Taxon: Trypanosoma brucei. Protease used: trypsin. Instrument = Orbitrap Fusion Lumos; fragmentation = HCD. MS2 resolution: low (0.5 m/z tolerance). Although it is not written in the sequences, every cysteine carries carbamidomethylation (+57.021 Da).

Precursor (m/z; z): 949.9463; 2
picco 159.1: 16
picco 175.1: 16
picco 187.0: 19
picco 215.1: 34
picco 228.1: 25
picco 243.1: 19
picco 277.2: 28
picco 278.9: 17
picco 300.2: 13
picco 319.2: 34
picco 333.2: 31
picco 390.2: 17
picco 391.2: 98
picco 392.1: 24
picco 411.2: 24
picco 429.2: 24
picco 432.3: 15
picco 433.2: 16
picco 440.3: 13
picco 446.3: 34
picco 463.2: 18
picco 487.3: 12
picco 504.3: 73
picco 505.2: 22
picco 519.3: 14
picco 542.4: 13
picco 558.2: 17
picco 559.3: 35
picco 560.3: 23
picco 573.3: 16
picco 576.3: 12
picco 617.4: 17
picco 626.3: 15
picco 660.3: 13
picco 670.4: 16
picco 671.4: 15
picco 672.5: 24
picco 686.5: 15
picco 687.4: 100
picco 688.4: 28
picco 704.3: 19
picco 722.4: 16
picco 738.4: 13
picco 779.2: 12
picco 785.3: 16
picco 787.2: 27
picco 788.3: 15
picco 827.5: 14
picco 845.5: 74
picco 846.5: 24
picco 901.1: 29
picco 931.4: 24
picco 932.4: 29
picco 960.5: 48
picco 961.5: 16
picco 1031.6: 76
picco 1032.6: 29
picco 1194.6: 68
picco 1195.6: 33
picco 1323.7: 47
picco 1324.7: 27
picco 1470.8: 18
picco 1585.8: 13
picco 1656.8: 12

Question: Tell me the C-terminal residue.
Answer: R = arginine.

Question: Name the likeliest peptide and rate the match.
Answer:
1. EIADFEYADGTPASISGR (99%)

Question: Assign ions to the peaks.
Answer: 175.1 -> y1+ | 319.2 -> y3+ | 432.3 -> y4+ | 519.3 -> y5+ | 687.4 -> y7+ | 845.5 -> y9+ | 960.5 -> y10+ | 1031.6 -> y11+ | 1194.6 -> y12+ | 1323.7 -> y13+ | 1470.8 -> y14+ | 1585.8 -> y15+ | 1656.8 -> y16+ | 243.1 -> b2+ | 429.2 -> b4+ | 576.3 -> b5+ | 573.3 -> y6-NH3+ | 670.4 -> y7-NH3+ | 827.5 -> y9-H2O+ | 411.2 -> b4-H2O+ | 558.2 -> b5-H2O+ | 215.1 -> a2+ | 688.4 -> y7+ M+1 | 846.5 -> y9+ M+1 | 961.5 -> y10+ M+1 | 1032.6 -> y11+ M+1 | 1195.6 -> y12+ M+1 | 1324.7 -> y13+ M+1

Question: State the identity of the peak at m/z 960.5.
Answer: That's y10+ at m/z 960.5, in other words the last 10 residues (DGTPASISGR), charge 1+.